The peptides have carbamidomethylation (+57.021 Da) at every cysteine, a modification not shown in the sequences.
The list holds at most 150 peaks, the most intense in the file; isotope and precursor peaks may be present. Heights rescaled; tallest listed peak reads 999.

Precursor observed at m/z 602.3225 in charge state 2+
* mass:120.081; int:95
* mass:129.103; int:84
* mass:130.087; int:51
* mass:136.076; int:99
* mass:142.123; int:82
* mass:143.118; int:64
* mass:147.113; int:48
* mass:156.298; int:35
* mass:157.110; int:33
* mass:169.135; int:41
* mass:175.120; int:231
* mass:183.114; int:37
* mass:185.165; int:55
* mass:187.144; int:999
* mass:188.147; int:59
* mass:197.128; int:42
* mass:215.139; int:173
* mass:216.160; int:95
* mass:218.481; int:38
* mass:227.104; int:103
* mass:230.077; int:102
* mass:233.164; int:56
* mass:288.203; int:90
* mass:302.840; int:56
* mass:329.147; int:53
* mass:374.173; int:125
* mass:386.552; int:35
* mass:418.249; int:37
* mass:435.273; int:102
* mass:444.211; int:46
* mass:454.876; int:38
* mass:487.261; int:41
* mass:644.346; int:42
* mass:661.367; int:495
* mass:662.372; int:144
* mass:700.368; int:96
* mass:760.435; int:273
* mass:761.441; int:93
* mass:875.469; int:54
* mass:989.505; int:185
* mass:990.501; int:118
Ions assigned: [(175.120, "y1+ +R"), (288.203, "y2+ +I"), (435.273, "y3+ +F"), (661.367, "y5+ +PE"), (760.435, "y6+ +V"), (875.469, "y7+ +D"), (989.505, "y8+ +N"), (215.139, "b2+ +TI"), (444.211, "b4+ +ND"), (157.110, "y1-H2O+"), (418.249, "y3-NH3+"), (644.346, "y5-NH3+"), (197.128, "b2-H2O+"), (187.144, "a2+"), (227.104, "int PE"), (230.077, "int ND"), (329.147, "int NDV"), (374.173, "int PEF"), (120.081, "Imm-F"), (188.147, "a2+ isotope"), (662.372, "y5+ isotope"), (761.441, "y6+ isotope"), (990.501, "y8+ isotope")]
Candidate: TINDVPEFIR (confidence 99%)
Mass error: +0.8 ppm
Bond coverage: 7 of 9
From protein: Aspartate ammonia-lyase (aspA, B4EXE5)
Protein positions: 40-49
Protein's organism: Proteus mirabilis
Observed mass: 1202.630 Da
Stretches of unproven order: T1-I2, P6-E7

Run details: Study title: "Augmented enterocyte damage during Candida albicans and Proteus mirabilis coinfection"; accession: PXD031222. The study covers Candida albicans and Proteus mirabilis HI4320. Recorded for this sample: strain: HI4320; medium: KBM cell culture medium; treatment: none (unconditioned medium); time: 5 h. The sample was digested using trypsin. Instrument | Q Exactive HF.